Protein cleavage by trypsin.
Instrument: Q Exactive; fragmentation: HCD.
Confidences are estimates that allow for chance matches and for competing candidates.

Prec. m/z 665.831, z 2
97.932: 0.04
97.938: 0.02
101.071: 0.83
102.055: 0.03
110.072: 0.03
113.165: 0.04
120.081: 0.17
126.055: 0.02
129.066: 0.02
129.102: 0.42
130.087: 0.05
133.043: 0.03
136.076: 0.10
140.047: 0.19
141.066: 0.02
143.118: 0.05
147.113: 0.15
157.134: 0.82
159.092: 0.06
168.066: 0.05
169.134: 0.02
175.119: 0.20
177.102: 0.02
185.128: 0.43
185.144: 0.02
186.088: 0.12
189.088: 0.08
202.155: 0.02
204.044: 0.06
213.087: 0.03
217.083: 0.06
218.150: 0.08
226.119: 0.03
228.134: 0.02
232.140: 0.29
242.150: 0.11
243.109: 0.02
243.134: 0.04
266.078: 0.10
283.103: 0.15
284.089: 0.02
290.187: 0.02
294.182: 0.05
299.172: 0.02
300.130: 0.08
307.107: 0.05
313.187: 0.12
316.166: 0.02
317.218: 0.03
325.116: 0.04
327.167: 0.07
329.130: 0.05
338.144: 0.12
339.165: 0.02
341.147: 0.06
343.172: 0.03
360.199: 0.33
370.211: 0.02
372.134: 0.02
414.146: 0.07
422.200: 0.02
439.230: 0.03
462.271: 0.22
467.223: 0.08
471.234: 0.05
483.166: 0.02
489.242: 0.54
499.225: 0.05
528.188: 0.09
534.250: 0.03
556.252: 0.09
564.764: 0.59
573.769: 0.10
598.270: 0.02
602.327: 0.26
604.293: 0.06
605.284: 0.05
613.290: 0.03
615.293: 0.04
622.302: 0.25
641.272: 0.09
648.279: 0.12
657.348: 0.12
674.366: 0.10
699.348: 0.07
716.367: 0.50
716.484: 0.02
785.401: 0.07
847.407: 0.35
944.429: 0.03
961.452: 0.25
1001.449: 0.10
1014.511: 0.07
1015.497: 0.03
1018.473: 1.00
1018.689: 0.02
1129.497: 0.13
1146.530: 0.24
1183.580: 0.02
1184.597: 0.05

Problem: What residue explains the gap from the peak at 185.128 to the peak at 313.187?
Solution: Here the gap is 128.059, a match for glutamine (Q) with its residue mass of 128.059.

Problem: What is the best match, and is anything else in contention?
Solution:
1) ALQGNMNIEQGR, confident

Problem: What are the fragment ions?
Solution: 101.071 [immonium Q], 102.055 [immonium E], 157.134 [a2], 175.119 [y1], 185.128 [b2], 186.088 [QG internal], 228.134 [NI internal], 232.140 [y2], 242.150 [LQ internal], 243.134 [IE internal], 299.172 [LQG internal], 300.130 [QGN internal], 313.187 [b3], 343.172 [y3-NH3], 360.199 [y3], 370.211 [b4], 467.223 [b5-NH3], 471.234 [y4-H2O], 489.242 [y4], 564.764 [y10-H2O^2], 573.769 [y10^2], 598.270 [b6-NH3], 602.327 [y5], 615.293 [b6], 699.348 [y6-NH3], 716.367 [y6], 847.407 [y7], 944.429 [y8-NH3], 961.452 [y8], 1001.449 [y9-NH3], 1018.473 [y9], 1129.497 [y10-NH3], 1146.530 [y10]

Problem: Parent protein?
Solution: long-chain-fatty-acid--CoA ligase (NEMVEDRAFT_v1g231022, A7SW65), residues 269 to 280.

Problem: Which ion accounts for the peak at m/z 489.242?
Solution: That's y4 at m/z 489.242, in other words the last 4 residues (EQGR), charge 1+.

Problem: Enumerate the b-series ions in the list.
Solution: b2, b3, b4 and b6.

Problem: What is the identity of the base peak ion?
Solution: The ion observed at m/z 1018.473 is y9. It represents the last 9 residues (GNMNIEQGR), charge 1+.